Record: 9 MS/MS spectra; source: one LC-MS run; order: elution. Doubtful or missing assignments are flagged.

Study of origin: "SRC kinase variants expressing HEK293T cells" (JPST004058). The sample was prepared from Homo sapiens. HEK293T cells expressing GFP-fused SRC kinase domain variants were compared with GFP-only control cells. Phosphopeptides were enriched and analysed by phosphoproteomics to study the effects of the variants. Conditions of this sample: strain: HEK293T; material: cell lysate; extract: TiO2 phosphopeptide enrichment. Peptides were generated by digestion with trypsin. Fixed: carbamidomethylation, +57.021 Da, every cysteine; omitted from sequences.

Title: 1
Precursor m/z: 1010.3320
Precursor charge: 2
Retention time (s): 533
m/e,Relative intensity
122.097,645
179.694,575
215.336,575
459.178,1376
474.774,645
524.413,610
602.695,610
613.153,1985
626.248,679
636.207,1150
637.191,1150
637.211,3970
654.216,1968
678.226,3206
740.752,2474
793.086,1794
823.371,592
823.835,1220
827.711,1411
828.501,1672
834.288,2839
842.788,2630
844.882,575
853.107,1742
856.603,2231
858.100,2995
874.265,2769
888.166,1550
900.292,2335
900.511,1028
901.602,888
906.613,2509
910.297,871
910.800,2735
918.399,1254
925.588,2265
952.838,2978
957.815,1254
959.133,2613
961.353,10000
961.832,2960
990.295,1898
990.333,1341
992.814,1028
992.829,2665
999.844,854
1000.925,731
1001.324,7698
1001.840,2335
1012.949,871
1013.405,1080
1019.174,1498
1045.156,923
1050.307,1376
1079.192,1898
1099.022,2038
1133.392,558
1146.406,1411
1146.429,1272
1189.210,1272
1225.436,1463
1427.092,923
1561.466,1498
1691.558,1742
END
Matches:
  EAEEGEDDRDS[Phospho]ANGEDDS, probability 90%
Error: -0.2 ppm
Order taken from the database: E1-A2, G5-D10, S11-A12, N13-E15
Assignments: 459.18 (b4); 636.21 (y6); 740.75 (b13-H2O²⁺); 842.79 (b15²⁺); 900.29 (b16²⁺); 910.30 (y16²⁺); 957.82 (b17²⁺); 961.35 (prec-H3PO4²⁺); 1001.32 (prec-H2O²⁺); 1146.43 (b10); 1561.47 (y14)

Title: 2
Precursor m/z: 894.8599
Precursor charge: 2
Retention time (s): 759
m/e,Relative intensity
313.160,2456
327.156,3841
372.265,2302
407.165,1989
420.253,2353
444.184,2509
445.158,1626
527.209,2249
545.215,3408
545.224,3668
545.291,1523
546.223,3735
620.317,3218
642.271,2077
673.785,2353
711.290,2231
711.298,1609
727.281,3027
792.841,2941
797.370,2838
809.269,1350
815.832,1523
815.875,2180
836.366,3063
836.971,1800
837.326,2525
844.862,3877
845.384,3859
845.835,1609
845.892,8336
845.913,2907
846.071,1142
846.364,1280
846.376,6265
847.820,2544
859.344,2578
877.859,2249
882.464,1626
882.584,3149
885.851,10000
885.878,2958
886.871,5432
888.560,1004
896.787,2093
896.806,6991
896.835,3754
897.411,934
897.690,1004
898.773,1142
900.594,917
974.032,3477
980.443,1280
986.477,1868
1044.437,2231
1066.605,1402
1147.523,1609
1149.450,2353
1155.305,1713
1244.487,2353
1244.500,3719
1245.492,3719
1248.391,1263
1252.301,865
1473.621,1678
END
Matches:
  AEDGATPS[Phospho]PSNET[Phospho]PKK, probability 70%
  AEDGATPS[Phospho]PS[Phospho]NETPKK, probability 20%
Assignments (best match): 372.27 (y3); 527.21 (b6-H2O); 545.22 (b6); 642.27 (b7); 711.30 (b8-H3PO4); 809.27 (b8); 859.34 (y15²⁺); 882.46 (y8-H3PO4); 885.85 (prec-H2O²⁺); 980.44 (y8); 1244.50 (y10); 1473.62 (y13)

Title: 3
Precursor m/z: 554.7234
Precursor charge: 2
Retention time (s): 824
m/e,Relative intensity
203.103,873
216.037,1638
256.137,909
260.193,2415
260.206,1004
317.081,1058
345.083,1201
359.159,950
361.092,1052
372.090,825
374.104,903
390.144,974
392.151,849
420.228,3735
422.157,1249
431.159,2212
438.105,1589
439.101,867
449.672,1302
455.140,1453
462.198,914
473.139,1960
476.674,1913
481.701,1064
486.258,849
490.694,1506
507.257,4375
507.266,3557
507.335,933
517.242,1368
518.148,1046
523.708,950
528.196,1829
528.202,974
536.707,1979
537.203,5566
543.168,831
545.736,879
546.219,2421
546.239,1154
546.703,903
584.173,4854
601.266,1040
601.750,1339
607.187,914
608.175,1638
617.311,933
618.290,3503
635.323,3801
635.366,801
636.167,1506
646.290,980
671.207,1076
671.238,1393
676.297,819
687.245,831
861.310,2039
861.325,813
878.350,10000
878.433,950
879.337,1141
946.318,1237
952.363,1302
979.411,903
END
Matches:
  ETY[Phospho]QSCLK, probability 98%
Error: +1.3 ppm
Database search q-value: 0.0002
Order taken from the database: L7-K8
Assignments: 203.10 (a2); 260.19 (y2); 420.23 (y3); 431.16 (y6-NH3²⁺); 507.26 (y4); 546.22 (prec-NH3²⁺); 584.17 (b4-H2O); 617.31 (y5-H2O); 618.29 (y5-NH3); 635.32 (y5); 671.21 (b5-H2O); 861.33 (y6-NH3); 878.35 (y6); 979.41 (y7)

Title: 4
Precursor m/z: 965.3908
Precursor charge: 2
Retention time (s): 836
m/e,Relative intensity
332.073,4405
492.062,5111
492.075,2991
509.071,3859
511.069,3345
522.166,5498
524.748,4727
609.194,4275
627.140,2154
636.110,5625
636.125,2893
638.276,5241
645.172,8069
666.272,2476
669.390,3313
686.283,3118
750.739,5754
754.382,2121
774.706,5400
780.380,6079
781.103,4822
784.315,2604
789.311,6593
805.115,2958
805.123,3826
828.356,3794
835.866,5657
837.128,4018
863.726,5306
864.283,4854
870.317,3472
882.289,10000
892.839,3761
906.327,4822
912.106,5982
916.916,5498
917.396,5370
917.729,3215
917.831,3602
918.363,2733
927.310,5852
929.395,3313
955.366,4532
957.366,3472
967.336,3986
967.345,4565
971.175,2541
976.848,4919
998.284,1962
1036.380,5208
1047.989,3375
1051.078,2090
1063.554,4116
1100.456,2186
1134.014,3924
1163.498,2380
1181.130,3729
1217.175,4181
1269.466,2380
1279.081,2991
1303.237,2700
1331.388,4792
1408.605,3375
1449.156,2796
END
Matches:
  S[Phospho]PQESTGDPGNSSSVSEGK, probability 85%
Error: +1.7 ppm
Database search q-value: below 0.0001
Order taken from the database: S1-E4, T6-G7, P9-G10, S12-K19
Assignments: 522.17 (b4); 524.75 (y11²⁺); 609.19 (b5); 780.38 (y8); 784.32 (b8-H3PO4); 864.28 (b8-H2O); 882.29 (b8); 1036.38 (b10); 1163.50 (y12); 1408.61 (y15)

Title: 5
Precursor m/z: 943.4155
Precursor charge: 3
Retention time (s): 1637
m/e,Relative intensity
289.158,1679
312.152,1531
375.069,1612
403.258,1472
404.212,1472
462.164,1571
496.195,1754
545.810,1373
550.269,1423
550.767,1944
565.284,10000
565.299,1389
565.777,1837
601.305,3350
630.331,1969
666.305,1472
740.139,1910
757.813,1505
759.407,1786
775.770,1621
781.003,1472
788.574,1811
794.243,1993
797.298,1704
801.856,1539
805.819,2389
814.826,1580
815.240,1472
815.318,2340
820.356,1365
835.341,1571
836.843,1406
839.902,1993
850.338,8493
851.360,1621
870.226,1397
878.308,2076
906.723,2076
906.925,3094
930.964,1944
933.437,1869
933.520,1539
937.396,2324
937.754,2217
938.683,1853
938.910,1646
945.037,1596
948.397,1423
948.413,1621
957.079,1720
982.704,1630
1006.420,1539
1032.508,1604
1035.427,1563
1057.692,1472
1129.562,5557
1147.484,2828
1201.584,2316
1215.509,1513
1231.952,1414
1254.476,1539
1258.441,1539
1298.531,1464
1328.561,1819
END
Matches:
  KQS[Phospho]ATNLESEEDSEAPVDSTLNNNR, probability 45%
  KQSAT[Phospho]NLESEEDSEAPVDSTLNNNR, probability 20%
  KQSATNLES[Phospho]EEDSEAPVDSTLNNNR, probability 10%
  KQSATNLESEEDS[Phospho]EAPVDSTLNNNR, probability 10%
Assignments (best match): 289.16 (y2); 565.28 (y10²⁺); 630.33 (y5); 805.82 (b14-H2O²⁺); 814.83 (b14²⁺); 850.34 (b15²⁺); 933.44 (y8); 938.91 (y17²⁺); 948.40 (b17²⁺); 1032.51 (y9); 1129.56 (y10); 1147.48 (b21-H2O²⁺)

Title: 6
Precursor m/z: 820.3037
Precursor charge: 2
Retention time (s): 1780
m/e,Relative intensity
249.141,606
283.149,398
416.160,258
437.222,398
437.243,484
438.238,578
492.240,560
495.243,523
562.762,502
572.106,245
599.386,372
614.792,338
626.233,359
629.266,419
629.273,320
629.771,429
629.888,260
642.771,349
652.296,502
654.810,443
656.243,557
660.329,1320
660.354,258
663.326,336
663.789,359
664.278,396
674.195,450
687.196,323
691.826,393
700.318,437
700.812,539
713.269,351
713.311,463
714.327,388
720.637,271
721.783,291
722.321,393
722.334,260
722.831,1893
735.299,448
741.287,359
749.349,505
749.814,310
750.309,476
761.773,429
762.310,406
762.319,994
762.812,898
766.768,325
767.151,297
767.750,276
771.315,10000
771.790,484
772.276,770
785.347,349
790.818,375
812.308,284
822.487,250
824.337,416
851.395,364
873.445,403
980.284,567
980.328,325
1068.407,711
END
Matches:
  T[Phospho]DSTS[Phospho]DGRPAWMR, probability 30%
  T[Phospho]DS[Phospho]TSDGRPAWMR, probability 25%
  TDS[Phospho]TS[Phospho]DGRPAWMR, probability 15%
  T[Phospho]DST[Phospho]SDGRPAWMR, probability 10%
Assignments (best match): 437.22 (y7²⁺); 492.24 (y3); 660.33 (y5); 767.15 (b6); 771.32 (prec-H3PO4²⁺); 873.45 (y7); 980.28 (b8)

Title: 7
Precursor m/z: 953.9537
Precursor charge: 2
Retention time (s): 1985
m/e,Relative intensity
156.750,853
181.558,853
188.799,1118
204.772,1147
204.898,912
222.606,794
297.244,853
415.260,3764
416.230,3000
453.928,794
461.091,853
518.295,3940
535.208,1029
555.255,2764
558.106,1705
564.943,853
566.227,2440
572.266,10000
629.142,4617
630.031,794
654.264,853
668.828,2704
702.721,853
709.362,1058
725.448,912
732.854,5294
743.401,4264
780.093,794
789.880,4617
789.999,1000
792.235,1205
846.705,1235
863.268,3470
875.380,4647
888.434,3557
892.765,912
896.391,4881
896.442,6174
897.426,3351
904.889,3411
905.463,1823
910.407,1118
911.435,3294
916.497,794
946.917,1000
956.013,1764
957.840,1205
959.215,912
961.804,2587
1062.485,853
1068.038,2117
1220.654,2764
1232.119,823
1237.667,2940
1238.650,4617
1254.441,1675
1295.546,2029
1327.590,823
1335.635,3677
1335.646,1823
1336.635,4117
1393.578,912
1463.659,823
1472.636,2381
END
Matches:
  NESLQPSLQS[Phospho]PQTELR, probability 90%
Error: +5.0 ppm
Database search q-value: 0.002
Order taken from the database: N1-Q5, P6-Q9, P11-Q12, T13-R16
Assignments: 518.30 (y4); 572.27 (b5); 743.40 (y6); 910.41 (y7); 1237.67 (y11-H3PO4); 1335.64 (y11); 1336.64 (y11 M+1); 1472.64 (b13-H2O)

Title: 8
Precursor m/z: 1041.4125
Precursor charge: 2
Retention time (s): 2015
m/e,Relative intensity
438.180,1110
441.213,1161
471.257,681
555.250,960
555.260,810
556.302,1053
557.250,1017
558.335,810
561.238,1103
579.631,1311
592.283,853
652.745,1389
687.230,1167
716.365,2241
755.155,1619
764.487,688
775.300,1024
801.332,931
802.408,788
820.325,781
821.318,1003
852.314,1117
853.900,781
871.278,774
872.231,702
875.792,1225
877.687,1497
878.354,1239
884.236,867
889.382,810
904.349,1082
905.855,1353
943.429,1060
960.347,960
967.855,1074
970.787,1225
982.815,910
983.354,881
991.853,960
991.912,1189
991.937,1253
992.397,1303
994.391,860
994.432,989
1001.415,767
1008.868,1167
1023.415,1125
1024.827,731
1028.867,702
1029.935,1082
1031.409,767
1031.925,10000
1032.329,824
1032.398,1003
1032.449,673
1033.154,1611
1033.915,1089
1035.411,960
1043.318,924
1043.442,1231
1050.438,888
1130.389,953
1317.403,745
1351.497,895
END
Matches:
  AMMSQSGHEY[Phospho]DPINYMK, probability 25%
  AMMSQS[Phospho]GHEYDPINYMK, probability 20%
  AMMS[Phospho]QSGHEYDPINYMK, probability 15%
Assignments (best match): 441.21 (y3); 555.26 (y4); 821.32 (b14²⁺); 1032.40 (prec-H2O²⁺); 1317.40 (b11)

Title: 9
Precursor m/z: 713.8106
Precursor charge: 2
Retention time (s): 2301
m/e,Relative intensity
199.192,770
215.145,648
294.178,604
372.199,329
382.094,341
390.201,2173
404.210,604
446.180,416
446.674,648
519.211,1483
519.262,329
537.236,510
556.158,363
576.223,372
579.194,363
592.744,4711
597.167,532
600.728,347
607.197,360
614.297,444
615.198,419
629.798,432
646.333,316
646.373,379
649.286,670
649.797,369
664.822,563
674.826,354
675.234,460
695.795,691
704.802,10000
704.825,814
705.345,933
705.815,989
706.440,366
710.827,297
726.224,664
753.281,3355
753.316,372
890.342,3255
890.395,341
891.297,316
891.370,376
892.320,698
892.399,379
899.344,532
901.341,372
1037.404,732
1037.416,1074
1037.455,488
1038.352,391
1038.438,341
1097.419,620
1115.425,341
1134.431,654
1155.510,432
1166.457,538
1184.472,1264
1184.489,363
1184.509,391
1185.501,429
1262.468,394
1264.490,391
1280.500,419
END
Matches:
  EIFFHY[Phospho]SEFK, probability 99%
Error: +4.2 ppm
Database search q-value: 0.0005
Order taken from the database: Y6-E8
Assignments: 294.18 (y2); 372.20 (b3-H2O); 390.20 (b3); 519.21 (y7²⁺); 519.26 (b4-H2O); 592.74 (y8²⁺); 597.17 (int(HY[Phospho]SE)); 615.20 (int(FHY[Phospho]S)); 649.29 (y9²⁺); 664.82 (prec-H3PO4²⁺); 675.23 (int(FFHY[Phospho])); 704.80 (prec-H2O²⁺); 753.28 (y5); 890.34 (y6); 899.34 (b6-H2O); 1037.42 (y7); 1115.43 (b8-H2O); 1166.46 (y8-H2O); 1184.49 (y8); 1185.50 (y8 M+1); 1262.47 (b9-H2O); 1280.50 (b9)